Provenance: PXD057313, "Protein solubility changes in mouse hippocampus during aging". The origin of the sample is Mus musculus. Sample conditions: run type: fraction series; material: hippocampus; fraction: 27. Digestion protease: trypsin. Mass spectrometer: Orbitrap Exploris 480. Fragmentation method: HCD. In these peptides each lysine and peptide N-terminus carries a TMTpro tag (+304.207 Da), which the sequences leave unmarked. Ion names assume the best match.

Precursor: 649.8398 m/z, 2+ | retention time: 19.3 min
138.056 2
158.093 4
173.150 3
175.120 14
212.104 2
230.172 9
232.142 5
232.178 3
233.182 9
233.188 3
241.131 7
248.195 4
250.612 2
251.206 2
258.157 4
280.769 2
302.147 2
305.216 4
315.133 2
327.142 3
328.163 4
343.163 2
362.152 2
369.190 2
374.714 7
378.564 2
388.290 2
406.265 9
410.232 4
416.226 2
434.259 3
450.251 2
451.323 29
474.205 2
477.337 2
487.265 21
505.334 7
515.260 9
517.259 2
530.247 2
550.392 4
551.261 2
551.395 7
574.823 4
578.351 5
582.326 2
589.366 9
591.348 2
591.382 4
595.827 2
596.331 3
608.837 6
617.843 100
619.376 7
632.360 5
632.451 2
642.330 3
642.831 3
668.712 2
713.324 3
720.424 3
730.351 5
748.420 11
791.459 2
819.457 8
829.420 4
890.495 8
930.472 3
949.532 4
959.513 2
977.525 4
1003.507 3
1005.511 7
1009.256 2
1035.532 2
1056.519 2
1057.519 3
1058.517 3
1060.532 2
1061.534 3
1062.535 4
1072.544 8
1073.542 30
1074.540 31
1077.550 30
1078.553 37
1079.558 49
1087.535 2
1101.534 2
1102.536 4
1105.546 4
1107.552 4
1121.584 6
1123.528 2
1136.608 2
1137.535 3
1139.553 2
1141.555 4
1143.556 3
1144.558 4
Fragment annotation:
y1: 175.120
y5: 551.261
b1: 406.265
b2: 505.334
b3: 619.376
b4: 748.420
b5: 819.457
b6: 890.495
b7: 977.525
y1-17: 158.093
y2-64: 258.157
y4-64: 416.226
y5-64: 487.265
y7-64: 730.351
y8-64: 829.420
b7-18: 959.513
a2: 477.337
a3: 591.382
a4: 720.424
a5: 791.459
a7: 949.532
p-64^2: 617.843
intact tag: 305.216
Rank 1: TVNEAASM(+15.99)R (strong)
Monoisotopic mass: 1297.6621 Da
Precursor error: +2.3 ppm
Matched intensity: 34%
Bonds covered: 8 of 8
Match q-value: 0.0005
Protein match: Insulin-like growth factor 1 receptor (Igf1r, Q60751)
Observed mass: 1297.665 Da
Order taken from the database: none